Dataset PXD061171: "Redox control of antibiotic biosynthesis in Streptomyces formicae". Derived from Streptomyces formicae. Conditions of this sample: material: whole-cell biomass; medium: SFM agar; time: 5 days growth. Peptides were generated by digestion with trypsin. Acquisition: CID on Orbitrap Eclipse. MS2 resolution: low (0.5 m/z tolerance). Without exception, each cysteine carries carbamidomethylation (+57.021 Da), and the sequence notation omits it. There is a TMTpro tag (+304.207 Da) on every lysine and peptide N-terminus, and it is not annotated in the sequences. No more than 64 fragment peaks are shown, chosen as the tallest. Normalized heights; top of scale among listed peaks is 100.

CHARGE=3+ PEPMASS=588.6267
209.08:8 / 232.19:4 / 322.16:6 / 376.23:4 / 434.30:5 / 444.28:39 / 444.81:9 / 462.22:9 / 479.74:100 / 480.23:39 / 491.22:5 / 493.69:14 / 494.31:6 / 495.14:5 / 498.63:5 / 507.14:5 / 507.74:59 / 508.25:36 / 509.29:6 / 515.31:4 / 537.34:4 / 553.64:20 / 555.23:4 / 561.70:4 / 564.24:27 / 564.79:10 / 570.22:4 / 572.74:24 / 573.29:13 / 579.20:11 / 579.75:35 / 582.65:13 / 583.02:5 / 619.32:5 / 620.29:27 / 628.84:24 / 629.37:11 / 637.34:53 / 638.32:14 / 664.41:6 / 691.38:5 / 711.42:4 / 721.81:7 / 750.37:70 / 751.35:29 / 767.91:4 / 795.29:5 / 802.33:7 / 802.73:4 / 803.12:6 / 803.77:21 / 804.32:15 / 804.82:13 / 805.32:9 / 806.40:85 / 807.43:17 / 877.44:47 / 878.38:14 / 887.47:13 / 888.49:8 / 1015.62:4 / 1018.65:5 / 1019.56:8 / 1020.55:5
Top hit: EGEADAHLEWFR (99%)
Modifications: only the fixed ones
Chemical formula: C73[13C]7H115N19[15N]2O24
Precursor mass error: -0.9 ppm
Bond coverage: 9 of 11
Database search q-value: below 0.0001
Protein: NG,NG-dimethylarginine dimethylaminohydrolase 1 (KY5_2281, A0A291Q6F3)
Precursor neutral mass: 1762.858 Da
Order taken from the database: G2-E3, F11-R12
Matched peaks:
209.08:8 [unassigned] / 232.19:4 [unassigned] / 322.16:6 [y2] / 376.23:4 [unassigned] / 434.30:5 [b1] / 444.28:39 [y6^2+] / 444.81:9 [unassigned] / 462.22:9 [unassigned] / 479.74:100 [y7^2+] / 480.23:39 [unassigned] / 491.22:5 [unassigned] / 493.69:14 [unassigned] / 494.31:6 [unassigned] / 495.14:5 [unassigned] / 498.63:5 [unassigned] / 507.14:5 [unassigned] / 507.74:59 [b7^2+] / 508.25:36 [y3] / 509.29:6 [y3 isotope] / 515.31:4 [unassigned] / 537.34:4 [y8^2+] / 553.64:20 [unassigned] / 555.23:4 [unassigned] / 561.70:4 [unassigned] / 564.24:27 [unassigned] / 564.79:10 [unassigned] / 570.22:4 [unassigned] / 572.74:24 [y9^2+] / 573.29:13 [unassigned] / 579.20:11 [unassigned] / 579.75:35 [unassigned] / 582.65:13 [prec-H2O^3+] / 583.02:5 [unassigned] / 619.32:5 [y4-H2O] / 620.29:27 [b3 or y4-NH3] / 628.84:24 [unassigned] / 629.37:11 [unassigned] / 637.34:53 [y4] / 638.32:14 [y4 isotope] / 664.41:6 [unassigned] / 691.38:5 [b4] / 711.42:4 [unassigned] / 721.81:7 [b10^2+] / 750.37:70 [y5] / 751.35:29 [y5 isotope] / 767.91:4 [unassigned] / 795.29:5 [unassigned] / 802.33:7 [unassigned] / 802.73:4 [unassigned] / 803.12:6 [unassigned] / 803.77:21 [unassigned] / 804.32:15 [unassigned] / 804.82:13 [unassigned] / 805.32:9 [unassigned] / 806.40:85 [b5] / 807.43:17 [b5 isotope] / 877.44:47 [b6] / 878.38:14 [b6 isotope] / 887.47:13 [y6] / 888.49:8 [y6 isotope] / 1015.62:4 [unassigned] / 1018.65:5 [unassigned] / 1019.56:8 [unassigned] / 1020.55:5 [unassigned]